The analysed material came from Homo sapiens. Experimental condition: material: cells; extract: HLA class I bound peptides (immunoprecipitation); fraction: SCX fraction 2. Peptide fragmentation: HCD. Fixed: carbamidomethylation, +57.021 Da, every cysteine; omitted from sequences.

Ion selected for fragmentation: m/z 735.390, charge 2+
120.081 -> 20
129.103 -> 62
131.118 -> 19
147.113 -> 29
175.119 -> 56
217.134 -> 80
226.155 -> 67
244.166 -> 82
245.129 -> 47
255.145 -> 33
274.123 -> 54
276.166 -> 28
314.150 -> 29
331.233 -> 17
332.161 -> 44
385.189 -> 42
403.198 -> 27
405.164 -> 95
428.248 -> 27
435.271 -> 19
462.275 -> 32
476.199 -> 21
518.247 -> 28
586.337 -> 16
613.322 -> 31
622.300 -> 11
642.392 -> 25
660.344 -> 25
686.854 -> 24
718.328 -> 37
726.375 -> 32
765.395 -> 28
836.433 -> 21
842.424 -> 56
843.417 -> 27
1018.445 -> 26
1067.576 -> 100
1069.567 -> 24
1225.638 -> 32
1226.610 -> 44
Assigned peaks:
y1 +K: 147.113
y2 +P: 244.166
y4 +PS: 428.248
y8: 842.424
y10 +PK: 1067.576
y12 +SA: 1225.638
y12++: 613.322
y13++ +F: 686.854
b2 +PF: 245.129
b3 +S: 332.161
b4 +A: 403.198
b12: 1226.610
y1-H2O: 129.103
y2-H2O: 226.155
b3-H2O: 314.150
b4-H2O: 385.189
b8-H2O: 836.433
a2: 217.134
parent-H2O++: 726.375
Imm-F: 120.081
Sequence: PFSAPKPQ(+0.98)TSPSPK
Probability correct: 99%
Competing matches: none
Mods: deamidation on Q8
Molecular formula: C67H104N16O21
Calculated mass: 1468.7562 Da
Intensity explained: 59%
Precursor neutral mass: 1468.765 Da